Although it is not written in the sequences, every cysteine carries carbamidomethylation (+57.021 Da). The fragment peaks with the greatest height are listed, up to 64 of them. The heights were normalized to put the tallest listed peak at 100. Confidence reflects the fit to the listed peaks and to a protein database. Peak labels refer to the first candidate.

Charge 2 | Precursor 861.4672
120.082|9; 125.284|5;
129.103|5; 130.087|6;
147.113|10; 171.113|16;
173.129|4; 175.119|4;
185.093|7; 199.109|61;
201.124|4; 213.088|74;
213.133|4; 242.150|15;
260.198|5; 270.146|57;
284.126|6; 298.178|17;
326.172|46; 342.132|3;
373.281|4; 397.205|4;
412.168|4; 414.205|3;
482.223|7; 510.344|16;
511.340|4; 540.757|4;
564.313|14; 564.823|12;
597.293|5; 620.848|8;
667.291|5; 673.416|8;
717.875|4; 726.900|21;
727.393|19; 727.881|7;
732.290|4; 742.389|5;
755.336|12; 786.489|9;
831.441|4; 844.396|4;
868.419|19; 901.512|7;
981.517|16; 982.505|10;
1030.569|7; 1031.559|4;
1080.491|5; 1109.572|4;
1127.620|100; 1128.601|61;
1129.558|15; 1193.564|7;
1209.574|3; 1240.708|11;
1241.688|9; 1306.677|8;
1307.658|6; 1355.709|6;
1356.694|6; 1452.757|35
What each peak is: 147.11 = y1; 260.20 = y2; 373.28 = y3; 510.34 = y4; 673.42 = y5; 786.49 = y6; 901.51 = y7; 1030.57 = y8; 1127.62 = y9; 564.31 = y9^2+; 1240.71 = y10; 620.85 = y10^2+; 1355.71 = y11; 1452.76 = y12; 726.90 = y12^2+; 199.11 = b2; 270.15 = b3; 482.22 = b5; 129.10 = y1-H2O; 130.09 = y1-NH3; 717.88 = y12-H2O^2+; 171.11 = a2; 242.15 = a3; 185.09 = PD-CO internal; 213.09 = PD internal; 284.13 = APD internal; 326.17 = PDL internal; 342.13 = PED internal; 755.34 = PEDLYH internal
Proposed sequence: [+27.9949]-GLAPDLPEDLYHLIK (0.85)
Formula: C80H124N18O24
Precursor error: +9.4 ppm
Bond coverage: 13 of 14
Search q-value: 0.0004
Source protein: Small ribosomal subunit protein uS15 (RPS13, P62277)
Protein's organism: Homo sapiens
Neutral mass: 1720.920 Da

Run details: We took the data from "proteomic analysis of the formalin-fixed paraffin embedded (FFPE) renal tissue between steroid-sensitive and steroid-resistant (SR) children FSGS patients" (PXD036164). Source organism: Homo sapiens. Protease used: trypsin. MS instrument: Q Exactive HF | fragmentation: HCD.